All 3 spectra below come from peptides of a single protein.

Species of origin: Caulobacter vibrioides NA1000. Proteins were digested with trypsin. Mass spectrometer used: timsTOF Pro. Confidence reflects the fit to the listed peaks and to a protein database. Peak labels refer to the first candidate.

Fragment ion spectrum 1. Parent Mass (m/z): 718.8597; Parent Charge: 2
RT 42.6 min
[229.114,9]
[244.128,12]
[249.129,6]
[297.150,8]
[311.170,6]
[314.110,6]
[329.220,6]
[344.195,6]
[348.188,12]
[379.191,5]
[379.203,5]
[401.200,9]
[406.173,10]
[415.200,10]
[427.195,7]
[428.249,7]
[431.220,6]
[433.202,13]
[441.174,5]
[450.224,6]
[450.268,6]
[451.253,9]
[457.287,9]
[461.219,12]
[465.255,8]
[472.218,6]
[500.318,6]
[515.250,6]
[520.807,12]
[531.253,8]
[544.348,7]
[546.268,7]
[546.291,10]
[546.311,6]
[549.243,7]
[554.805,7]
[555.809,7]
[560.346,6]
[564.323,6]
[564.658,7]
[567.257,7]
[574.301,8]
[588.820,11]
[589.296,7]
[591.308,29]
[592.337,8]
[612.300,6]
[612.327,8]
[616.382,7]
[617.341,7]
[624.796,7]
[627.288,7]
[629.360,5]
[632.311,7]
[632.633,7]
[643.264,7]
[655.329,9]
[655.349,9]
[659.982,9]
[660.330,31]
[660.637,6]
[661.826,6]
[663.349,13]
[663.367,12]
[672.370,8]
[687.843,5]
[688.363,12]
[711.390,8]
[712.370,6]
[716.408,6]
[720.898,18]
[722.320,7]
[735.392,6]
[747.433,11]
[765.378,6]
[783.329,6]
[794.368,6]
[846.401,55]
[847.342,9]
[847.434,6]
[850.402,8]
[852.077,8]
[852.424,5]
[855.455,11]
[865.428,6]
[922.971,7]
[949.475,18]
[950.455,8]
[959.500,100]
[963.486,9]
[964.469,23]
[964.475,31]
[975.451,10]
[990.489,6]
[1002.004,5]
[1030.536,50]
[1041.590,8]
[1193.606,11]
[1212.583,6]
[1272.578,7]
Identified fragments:
y3 +EER	433.202
y4 +L	546.291
y5 +N	660.330
y6 +W	846.401
y7 +L	959.500
y8 +A	1030.536
y9 +Y	1193.606
b3 +TAA	244.128
b6 +YAL	591.308
y3-H2O	415.200
Rank 1: TAAYALWNLEER (0.99)

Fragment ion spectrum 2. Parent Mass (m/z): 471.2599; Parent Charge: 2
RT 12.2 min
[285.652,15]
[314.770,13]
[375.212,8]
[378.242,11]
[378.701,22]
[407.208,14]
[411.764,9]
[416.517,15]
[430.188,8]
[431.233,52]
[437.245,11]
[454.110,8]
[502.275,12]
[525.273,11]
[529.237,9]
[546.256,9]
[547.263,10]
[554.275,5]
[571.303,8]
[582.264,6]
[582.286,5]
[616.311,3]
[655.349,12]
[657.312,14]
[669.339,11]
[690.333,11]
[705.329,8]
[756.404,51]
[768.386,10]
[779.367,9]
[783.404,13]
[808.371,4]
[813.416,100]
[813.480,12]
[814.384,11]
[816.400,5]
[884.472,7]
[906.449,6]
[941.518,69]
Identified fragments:
y3 +QQR	431.233
y4 +D	546.256
y6 +PI	756.404
y6++	378.701
y7 +G	813.416
y7++	407.208
y4-NH3	529.237
b4-H2O	378.242
int. PIDQQ	582.286
Rank 1: KGPIDQQR (0.95)

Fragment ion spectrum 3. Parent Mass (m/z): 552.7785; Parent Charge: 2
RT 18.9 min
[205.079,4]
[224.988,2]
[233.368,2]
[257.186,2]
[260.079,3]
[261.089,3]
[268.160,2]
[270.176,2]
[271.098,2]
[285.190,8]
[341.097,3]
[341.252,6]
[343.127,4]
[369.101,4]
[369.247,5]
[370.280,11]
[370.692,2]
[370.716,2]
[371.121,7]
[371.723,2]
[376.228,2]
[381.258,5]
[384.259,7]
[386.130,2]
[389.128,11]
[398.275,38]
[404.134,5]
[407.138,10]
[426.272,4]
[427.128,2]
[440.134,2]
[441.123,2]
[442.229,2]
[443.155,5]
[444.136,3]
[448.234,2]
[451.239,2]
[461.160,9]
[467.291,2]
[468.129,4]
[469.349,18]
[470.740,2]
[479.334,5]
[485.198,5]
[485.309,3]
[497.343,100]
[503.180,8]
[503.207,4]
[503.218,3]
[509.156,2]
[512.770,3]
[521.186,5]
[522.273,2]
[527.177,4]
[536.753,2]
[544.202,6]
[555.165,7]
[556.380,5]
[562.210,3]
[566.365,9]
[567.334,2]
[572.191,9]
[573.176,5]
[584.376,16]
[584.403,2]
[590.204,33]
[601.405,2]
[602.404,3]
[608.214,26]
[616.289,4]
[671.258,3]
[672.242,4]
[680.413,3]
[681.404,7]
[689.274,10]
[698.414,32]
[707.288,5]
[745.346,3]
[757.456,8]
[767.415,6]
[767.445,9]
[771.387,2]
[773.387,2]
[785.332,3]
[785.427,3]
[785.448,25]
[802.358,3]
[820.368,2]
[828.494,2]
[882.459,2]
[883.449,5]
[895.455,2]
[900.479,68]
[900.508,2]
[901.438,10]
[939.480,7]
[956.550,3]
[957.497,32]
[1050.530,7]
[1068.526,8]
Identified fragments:
y2 +GE	205.079
y4 +SD	407.138
y5 +N	521.186
y6 +S	608.214
y7 +V	707.288
y8 +L	820.368
b3 +KGV	285.190
b4 +L	398.275
b5 +V	497.343
b6 +S	584.376
b7 +N	698.414
b8 +S	785.448
b9 +D	900.479
b10 +G	957.497
y4-H2O	389.128
y5-H2O	503.180
y6-H2O	590.204
y7-H2O	689.274
y8-H2O	802.358
y9-H2O	901.438
b5-H2O	479.334
b6-H2O	566.365
b7-H2O	680.413
b8-H2O	767.445
b9-H2O	882.459
b9-NH3	883.449
b9-NH3++	442.229
b10-H2O	939.480
b10-NH3++	470.740
a4	370.280
a5	469.349
a6	556.380
a8	757.456
int. GVLV	369.247
Rank 1: KGVLVSNSDGE (0.99)

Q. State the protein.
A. Large ribosomal subunit assembly factor BipA (bipA, A0A0H3C6J8).

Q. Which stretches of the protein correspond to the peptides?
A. KGPIDQQR (483-490), KGVLVSNSDGE (491-501), TAAYALWNLEER (502-513).

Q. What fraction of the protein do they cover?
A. The sequence coverage is 31 of 610 residues, equal to 5%.